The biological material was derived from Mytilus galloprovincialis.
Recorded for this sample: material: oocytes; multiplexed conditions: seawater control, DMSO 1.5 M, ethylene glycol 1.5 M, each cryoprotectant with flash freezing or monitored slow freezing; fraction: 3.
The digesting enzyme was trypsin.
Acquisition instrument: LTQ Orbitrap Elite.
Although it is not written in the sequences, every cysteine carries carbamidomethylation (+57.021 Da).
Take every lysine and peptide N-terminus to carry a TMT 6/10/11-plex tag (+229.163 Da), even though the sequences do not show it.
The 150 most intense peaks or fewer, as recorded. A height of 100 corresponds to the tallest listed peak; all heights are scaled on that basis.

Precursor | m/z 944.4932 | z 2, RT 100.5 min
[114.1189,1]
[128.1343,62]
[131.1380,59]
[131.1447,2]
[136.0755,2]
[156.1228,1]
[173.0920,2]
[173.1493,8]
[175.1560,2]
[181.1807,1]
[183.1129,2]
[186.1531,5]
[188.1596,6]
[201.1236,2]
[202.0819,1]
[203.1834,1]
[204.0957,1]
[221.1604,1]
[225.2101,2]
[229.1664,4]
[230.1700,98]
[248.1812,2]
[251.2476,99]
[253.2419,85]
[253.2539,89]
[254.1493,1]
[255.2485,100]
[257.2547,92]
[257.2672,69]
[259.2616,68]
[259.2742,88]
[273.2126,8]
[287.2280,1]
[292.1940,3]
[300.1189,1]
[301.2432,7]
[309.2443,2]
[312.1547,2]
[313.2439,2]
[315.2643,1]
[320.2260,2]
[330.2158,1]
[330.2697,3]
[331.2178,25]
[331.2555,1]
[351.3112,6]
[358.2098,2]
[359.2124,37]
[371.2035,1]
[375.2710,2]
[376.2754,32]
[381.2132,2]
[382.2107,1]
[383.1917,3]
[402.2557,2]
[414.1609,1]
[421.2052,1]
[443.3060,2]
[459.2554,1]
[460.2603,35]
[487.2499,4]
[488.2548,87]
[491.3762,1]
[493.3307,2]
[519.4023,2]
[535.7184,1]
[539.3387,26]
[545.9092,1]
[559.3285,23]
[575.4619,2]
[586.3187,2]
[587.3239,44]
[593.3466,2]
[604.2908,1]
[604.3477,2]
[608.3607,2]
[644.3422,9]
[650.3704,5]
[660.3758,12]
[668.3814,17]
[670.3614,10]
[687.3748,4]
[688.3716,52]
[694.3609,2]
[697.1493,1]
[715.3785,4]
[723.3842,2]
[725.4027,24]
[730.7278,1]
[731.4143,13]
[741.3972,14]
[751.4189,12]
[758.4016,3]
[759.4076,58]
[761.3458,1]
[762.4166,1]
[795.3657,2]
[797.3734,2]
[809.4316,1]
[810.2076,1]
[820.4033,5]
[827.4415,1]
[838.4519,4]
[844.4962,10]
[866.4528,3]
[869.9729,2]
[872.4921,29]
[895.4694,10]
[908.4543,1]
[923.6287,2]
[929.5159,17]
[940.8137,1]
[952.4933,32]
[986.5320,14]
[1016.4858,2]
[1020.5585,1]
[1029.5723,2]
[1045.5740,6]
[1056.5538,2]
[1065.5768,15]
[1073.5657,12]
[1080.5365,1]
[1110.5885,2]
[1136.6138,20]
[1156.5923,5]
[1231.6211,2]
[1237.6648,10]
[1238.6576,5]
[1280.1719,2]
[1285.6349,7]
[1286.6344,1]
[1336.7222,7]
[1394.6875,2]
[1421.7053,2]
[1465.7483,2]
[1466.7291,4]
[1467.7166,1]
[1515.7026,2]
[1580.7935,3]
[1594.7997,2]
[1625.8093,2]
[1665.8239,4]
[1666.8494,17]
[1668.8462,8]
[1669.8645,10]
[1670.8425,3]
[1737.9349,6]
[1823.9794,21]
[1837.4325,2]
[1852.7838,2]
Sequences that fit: {"EEVTALGGSM(+15.99)EYK": "high, 99%"}
Modified residues: oxidation on M10
Calculated monoisotopic mass: 1886.9701 Da
Share of listed intensity explained: 48%
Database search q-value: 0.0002
Neutral mass: 1886.972 Da
Order not fixed by the main ion series: none
Assignments:
230.1700,cleaved tag
488.2548,b2
128.1343,reporter
131.1380,reporter
759.4076,b5
688.3716,b4
587.3239,b3
359.2124,b1
460.2603,a2
952.4933,y7-CH4SO
376.2754,y1
872.4921,b6
539.3387,y2
331.2178,a1
559.3285,a3
1136.6138,y9-CH4SO
668.3814,y3
929.5159,b7
1065.5768,y8-CH4SO
741.3972,b5-H2O
986.5320,b8
731.4143,a5
660.3758,a4
1073.5657,b9
751.4189,y4-CH4SO
670.3614,b4-H2O
844.4962,a6
1237.6648,y10-CH4SO
895.4694,y6-CH4SO
1336.7222,y11-CH4SO
1045.5740,a9
1238.6576,y10-CH4SO 13C
650.3704,y3-H2O
838.4519,y5-CH4SO
136.0755,immonium Y
1016.4858,y7
131.1447,reporter
202.0819,GGS internal